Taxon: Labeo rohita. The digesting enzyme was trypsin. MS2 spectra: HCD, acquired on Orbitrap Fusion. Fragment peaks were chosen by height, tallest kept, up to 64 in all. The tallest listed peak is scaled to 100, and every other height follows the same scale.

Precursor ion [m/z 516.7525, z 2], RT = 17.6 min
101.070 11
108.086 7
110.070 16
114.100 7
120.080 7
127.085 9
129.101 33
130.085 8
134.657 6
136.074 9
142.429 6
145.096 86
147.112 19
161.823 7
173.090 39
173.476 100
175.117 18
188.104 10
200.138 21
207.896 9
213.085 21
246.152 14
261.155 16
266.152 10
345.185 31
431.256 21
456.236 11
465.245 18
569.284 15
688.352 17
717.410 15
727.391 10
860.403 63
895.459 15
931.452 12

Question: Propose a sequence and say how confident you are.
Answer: TAGDQEGLNK (very strong, 99%)

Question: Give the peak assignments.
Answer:
- imm. Q, 101.070
- y1-18, 129.101
- y1-17, 130.085
- a2, 145.096
- y1, 147.112
- b2, 173.090
- y2, 261.155
- y4, 431.256
- y6, 688.352
- y8, 860.403
- y9, 931.452

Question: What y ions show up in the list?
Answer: y1, y2, y4, y6, y8 and y9.